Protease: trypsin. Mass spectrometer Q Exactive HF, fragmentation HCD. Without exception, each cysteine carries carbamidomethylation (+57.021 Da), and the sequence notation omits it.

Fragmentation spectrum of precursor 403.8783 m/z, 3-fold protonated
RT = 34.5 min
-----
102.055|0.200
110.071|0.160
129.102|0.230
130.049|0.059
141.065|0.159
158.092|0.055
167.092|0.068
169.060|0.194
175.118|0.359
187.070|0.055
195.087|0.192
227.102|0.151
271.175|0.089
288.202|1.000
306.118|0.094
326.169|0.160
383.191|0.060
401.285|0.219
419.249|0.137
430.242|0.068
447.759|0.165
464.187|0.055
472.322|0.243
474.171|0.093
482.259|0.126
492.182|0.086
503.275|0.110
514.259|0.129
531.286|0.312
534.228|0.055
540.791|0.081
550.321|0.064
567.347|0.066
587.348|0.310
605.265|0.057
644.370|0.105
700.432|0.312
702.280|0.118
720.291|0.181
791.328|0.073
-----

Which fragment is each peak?
175.118 → y1 +R
288.202 → y2 +L
401.285 → y3 +L
472.322 → y4 +A
587.348 → y5 +D
700.432 → y6 +L
419.249 → y7(2+) +H
447.759 → y8(2+) +G
540.791 → y10(2+) +GE
187.070 → b2 +EG
158.092 → y1-NH3
271.175 → y2-NH3
503.275 → y9-H2O(2+)
169.060 → b2-H2O
492.182 → b5-H2O
605.265 → b6-H2O
720.291 → b7-H2O
791.328 → b8-H2O
102.055 → a1
167.092 → internal GH-CO
195.087 → internal GH
110.071 → immonium H

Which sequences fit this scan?
EGEGHLDALLR
How sure: 0.99

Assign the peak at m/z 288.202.
The signal at m/z 288.202 is annotated y2: the last 2 residues (LR), charge 1+.

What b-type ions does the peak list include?
b2.

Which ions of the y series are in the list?
y1, y2, y3, y4, y5, y6, y7, y8 and y10.